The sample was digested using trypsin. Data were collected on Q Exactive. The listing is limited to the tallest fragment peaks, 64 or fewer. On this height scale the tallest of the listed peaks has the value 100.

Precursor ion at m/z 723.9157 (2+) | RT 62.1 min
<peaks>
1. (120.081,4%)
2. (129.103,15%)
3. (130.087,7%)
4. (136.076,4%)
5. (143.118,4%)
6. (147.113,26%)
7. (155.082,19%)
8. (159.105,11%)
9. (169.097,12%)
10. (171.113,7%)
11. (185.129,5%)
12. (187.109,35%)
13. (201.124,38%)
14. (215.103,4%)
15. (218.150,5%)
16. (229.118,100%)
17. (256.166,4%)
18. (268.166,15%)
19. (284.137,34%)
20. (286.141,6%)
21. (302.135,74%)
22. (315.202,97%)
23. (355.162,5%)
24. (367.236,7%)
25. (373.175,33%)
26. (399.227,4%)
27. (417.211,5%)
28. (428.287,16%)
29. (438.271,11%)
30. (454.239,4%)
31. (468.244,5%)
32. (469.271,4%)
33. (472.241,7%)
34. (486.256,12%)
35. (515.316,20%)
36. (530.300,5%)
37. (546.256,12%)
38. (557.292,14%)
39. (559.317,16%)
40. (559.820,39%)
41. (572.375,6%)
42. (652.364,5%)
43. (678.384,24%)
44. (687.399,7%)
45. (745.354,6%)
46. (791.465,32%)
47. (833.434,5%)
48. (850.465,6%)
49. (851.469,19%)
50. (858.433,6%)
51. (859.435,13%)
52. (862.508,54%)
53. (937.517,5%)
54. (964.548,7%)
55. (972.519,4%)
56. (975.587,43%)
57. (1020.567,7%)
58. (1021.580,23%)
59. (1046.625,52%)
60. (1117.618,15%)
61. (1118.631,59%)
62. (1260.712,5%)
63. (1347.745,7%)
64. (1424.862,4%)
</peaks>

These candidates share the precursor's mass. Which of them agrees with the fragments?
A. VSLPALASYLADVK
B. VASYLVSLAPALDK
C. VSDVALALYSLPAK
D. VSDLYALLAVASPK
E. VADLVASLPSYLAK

Option C: VSDVALALYSLPAK. Number of matched b and y ions: 4 for A, 3 for B, 15 for C, 5 for D and 8 for E.

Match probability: 99%
Assignments:
* 129.10 = y(1)-18
* 130.09 = y(1)-17
* 136.08 = immonium Y
* 143.12 = internal-VA-28
* 147.11 = y(1)
* 169.10 = b(2)-18
* 171.11 = internal-VA
* 185.13 = internal-AL
* 187.11 = b(2)
* 201.12 = y(2)-17
* 215.10 = internal-DV
* 218.15 = y(2)
* 256.17 = internal-ALA
* 286.14 = internal-DVA
* 302.14 = b(3)
* 315.20 = y(3)
* 373.18 = internal-SDVA
* 399.23 = internal-DVAL
* 428.29 = y(4)
* 472.24 = b(5)
* 515.32 = y(5)
* 678.38 = y(6)
* 791.47 = y(7)
* 862.51 = y(8)
* 975.59 = y(9)
* 1046.63 = y(10)
* 1260.71 = y(12)
* 1347.75 = y(13)